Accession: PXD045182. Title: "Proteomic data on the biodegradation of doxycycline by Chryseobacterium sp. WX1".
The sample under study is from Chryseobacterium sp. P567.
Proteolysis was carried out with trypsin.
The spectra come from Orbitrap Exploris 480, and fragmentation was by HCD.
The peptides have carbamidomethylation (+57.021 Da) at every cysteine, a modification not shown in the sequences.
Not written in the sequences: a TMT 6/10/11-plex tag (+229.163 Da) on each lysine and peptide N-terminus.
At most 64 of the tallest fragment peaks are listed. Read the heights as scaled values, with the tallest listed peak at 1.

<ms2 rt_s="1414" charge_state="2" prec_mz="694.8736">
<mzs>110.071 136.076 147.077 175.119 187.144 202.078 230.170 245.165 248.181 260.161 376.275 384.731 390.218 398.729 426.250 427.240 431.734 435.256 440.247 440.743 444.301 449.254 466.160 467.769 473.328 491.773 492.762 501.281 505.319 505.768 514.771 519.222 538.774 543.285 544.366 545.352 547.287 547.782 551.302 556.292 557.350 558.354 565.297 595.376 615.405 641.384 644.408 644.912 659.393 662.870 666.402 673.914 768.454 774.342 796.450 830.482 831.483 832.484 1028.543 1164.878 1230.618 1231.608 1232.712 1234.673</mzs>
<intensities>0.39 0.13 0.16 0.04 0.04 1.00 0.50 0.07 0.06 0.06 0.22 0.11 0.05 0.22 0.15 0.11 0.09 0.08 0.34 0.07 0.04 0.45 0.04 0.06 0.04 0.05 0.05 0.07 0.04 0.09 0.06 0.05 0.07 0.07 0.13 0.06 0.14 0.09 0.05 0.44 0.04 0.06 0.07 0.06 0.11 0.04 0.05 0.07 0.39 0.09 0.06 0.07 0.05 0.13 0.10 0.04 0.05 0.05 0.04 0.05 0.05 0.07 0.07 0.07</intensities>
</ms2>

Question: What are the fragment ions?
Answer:
147.077: y1
260.161: y2
444.301: b2
545.352: b3
659.393: b4
796.450: b5
398.729: b5²⁺
449.254: b6²⁺
1028.543: b7
514.771: b7²⁺
565.297: b8²⁺
641.384: b4-H2O
390.218: b5-NH3²⁺
440.247: b6-H2O²⁺
440.743: b6-NH3²⁺
505.768: b7-H2O²⁺
556.292: b8-H2O²⁺
768.454: a5
110.071: imm(H)
230.170: tag ion

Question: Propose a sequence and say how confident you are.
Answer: {"TLTNHTMTLQ": "99%"}

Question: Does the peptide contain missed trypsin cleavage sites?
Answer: None.

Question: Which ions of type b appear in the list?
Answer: b2, b3, b4, b5, b6, b7 and b8.

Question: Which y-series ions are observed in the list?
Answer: y1 and y2.

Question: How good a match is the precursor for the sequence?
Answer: Theory gives m/z 694.8739; the error is then -0.4 ppm.